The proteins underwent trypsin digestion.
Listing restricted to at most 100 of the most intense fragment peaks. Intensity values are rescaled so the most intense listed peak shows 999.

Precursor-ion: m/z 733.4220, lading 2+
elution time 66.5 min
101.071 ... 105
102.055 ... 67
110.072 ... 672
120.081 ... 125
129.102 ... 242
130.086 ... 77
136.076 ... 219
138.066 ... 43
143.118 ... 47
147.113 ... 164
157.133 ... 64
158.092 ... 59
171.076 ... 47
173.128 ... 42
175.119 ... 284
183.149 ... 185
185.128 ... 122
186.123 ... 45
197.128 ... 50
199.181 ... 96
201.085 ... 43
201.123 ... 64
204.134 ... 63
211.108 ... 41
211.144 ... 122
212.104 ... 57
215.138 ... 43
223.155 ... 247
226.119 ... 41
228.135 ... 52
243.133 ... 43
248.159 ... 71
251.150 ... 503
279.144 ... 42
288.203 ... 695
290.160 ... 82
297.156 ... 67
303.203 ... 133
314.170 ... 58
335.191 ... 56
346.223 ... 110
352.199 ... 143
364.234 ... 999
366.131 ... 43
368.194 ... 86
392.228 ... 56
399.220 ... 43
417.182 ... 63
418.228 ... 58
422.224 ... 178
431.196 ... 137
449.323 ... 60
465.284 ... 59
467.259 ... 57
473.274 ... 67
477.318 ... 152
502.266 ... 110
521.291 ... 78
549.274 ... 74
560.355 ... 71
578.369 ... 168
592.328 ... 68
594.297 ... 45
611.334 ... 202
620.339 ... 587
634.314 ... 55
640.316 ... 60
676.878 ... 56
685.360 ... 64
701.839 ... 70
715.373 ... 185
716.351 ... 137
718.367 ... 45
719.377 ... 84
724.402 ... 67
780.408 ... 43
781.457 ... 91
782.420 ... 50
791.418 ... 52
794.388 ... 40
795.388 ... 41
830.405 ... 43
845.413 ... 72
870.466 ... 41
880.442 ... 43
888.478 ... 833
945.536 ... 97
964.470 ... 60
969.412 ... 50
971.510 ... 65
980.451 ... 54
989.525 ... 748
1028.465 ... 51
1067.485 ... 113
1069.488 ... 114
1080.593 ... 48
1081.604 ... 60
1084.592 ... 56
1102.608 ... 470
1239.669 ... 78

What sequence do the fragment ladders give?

The precursor m/z of 733.4220 at charge 2+ translates to a neutral mass of 1464.829 Da.

Reading the y ions from the C-terminus, with water plus a proton (19.018) as the start:
y1 147.113: +128.095 = K
y2 248.159: +101.046 = T
y3 335.191: +87.032 = S
y4 422.224: +87.033 = S
y5 521.291: +99.067 = V
y6 592.328: +71.037 = A
y8 791.418: +199.090 = tentatively A + Q, order unknown
y9 888.478: +97.060 = P
y10 989.525: +101.047 = T
y11 1102.608: +113.083 = L/I
y12 1239.669: +137.061 = H
Mass difference, last y ion to MH+: 226.17 = maybe L/I + L/I

Starting from a proton (1.007), the b series reads from the N-terminus:
b 364.234: +363.227 = an unresolved gap
b 477.318: +113.084 = L/I
b 578.369: +101.051 = T

The steps fix [gap 226.17]HLTP[gap 199.090]AVSSTK, where a mass stands for residues that they leave open. Any L could be I.

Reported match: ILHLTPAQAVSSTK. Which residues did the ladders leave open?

226.17 Da is IL, whose residues add up to 226.168.
199.090 Da is AQ, whose residues add up to 199.096.
Its calculated mass is 1464.830 Da, and the precursor gives 1464.829.

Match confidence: 0.99
Fragment annotation: 147.113 -> y1 +K, 248.159 -> y2 +T, 335.191 -> y3 +S, 422.224 -> y4 +S, 521.291 -> y5 +V, 592.328 -> y6 +A, 791.418 -> y8 +AQ, 888.478 -> y9 +P, 989.525 -> y10 +T, 1102.608 -> y11 +L, 1239.669 -> y12 +H, 620.339 -> y12++, 676.878 -> y13++ +L, 364.234 -> b3 +ILH, 477.318 -> b4 +L, 578.369 -> b5 +T, 473.274 -> b9++, 129.102 -> y1-H2O, 130.086 -> y1-NH3, 870.466 -> y9-H2O, 971.510 -> y10-H2O, 1084.592 -> y11-H2O, 611.334 -> y12-H2O++, 346.223 -> b3-H2O, 560.355 -> b5-H2O, 199.181 -> a2, 449.323 -> a4, 197.128 -> internal-LT-H2O, 215.138 -> internal-LT, 223.155 -> internal-LH-CO, 251.150 -> internal-LH, 297.156 -> internal-PAQ, 352.199 -> internal-HLT, 368.194 -> internal-PAQA, 465.284 -> internal-LHLT, 467.259 -> internal-PAQAV, 101.071 -> Q immonium, 110.072 -> H immonium